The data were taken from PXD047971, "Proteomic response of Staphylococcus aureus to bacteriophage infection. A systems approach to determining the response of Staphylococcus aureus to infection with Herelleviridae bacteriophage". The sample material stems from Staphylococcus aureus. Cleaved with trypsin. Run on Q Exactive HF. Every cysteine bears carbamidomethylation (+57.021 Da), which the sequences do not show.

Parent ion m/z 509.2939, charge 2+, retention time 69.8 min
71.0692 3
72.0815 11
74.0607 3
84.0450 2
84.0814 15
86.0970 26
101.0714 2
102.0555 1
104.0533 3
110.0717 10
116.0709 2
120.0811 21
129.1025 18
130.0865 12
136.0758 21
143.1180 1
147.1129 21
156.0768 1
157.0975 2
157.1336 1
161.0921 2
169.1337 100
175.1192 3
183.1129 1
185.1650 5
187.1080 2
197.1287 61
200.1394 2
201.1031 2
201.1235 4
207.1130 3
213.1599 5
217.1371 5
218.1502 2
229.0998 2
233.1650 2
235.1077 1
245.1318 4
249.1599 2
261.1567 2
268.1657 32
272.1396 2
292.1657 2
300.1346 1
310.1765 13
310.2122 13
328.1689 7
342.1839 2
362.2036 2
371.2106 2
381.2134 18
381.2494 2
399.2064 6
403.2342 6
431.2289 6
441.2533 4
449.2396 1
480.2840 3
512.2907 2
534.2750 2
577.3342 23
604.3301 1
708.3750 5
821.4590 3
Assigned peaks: 72.0815 -> imm V; 84.0814 -> imm K-NH3; 86.0970 -> imm L/I; 104.0533 -> imm M; 129.1025 -> y1-H2O; 130.0865 -> y1-NH3; 136.0758 -> imm Y; 147.1129 -> y1; 169.1337 -> a2; 185.1650 -> int VI-CO; 197.1287 -> b2; 207.1130 -> int AY-CO; 213.1599 -> int VI; 217.1371 -> int IM-CO; 229.0998 -> int MP; 235.1077 -> int AY; 245.1318 -> int IM; 268.1657 -> int PVA; 292.1657 -> y2-H2O; 310.1765 -> y2; 310.2122 -> b3; 328.1689 -> int MPV; 342.1839 -> int IMP; 381.2134 -> y3; 399.2064 -> int MPVA; 431.2289 -> int PVAY; 441.2533 -> b4; 480.2840 -> y4; 577.3342 -> y5; 708.3750 -> y6; 821.4590 -> y7
Proposed peptide: PVIMPVAYK (99%)
Molecular formula: C49H80N10O11S
Matched intensity: 83%
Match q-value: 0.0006
Precursor neutral mass: 1016.573 Da